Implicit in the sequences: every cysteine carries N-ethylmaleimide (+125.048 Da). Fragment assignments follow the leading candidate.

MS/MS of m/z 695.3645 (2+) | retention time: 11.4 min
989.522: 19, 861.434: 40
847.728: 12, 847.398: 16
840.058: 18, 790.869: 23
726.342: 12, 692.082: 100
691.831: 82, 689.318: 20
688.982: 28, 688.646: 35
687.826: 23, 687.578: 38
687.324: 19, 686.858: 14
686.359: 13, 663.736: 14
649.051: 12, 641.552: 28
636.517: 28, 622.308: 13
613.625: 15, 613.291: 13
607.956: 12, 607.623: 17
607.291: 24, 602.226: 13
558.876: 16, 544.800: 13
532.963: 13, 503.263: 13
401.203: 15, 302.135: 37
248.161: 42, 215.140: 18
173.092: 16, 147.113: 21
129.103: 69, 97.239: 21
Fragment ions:
147.11	y1
861.43	y8
989.52	y9
544.80	y10 2+
173.09	b2
302.14	b3
401.20	b4
622.31	b12 2+
129.10	y1-H2O
686.36	p-H2O 2+
686.86	p-NH3 2+
Top candidate: TAEVKGEDGKVEK
Probability: 90%
Modified residues: none; Molecular formula: C58H100N16O23; Bonds covered: 5 of 12; Source protein: Vacuolar protein sorting-associated protein 26 (Vps26, Q9W552); Position in protein: 23-35; Species: Drosophila melanogaster; Order not fixed by the main ion series: T1-A2, G6-E12

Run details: Organism of origin: Drosophila melanogaster. Protease used: trypsin. Tandem mass spectra were obtained on Q Exactive Plus by means of HCD fragmentation.